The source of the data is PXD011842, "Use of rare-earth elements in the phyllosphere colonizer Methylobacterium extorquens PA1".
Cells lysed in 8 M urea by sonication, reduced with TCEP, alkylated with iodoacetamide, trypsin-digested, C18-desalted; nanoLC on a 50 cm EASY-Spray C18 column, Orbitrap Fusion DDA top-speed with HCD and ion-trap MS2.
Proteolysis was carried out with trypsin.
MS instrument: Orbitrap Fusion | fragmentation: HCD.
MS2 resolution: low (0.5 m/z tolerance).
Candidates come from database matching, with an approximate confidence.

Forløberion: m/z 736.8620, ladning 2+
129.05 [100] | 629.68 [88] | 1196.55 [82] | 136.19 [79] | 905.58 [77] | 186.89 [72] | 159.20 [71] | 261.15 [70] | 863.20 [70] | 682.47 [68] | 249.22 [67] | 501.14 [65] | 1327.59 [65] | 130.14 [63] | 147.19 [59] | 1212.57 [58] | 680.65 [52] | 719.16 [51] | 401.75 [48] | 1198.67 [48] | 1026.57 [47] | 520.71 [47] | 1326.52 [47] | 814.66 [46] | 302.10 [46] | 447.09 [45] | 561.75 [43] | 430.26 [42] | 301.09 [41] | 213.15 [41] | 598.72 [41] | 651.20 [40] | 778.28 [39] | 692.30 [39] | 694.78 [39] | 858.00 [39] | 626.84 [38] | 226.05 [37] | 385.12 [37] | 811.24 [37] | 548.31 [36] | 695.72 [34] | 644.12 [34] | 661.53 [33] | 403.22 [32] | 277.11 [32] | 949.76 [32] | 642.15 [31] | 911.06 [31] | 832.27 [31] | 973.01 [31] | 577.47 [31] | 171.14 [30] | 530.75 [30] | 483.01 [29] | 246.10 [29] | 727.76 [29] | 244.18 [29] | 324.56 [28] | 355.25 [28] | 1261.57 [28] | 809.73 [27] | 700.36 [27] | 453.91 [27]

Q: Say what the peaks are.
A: 147.19 y1 | 261.15 y2 | 447.09 y3 | 548.31 y4 | 1196.55 y9 | 277.11 b2 | 778.28 b6 | 1026.57 b8 | 1212.57 b9 | 1326.52 b10 | 129.05 y1-H2O | 244.18 y2-NH3 | 249.22 a2 | 727.76 prec-H2O^2 | 136.19 immonium Y | 159.20 immonium W

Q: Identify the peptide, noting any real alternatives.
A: IYSEREFTWNK
Conf.: 0.99

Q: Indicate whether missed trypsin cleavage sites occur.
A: The sequence shows 1: after R5.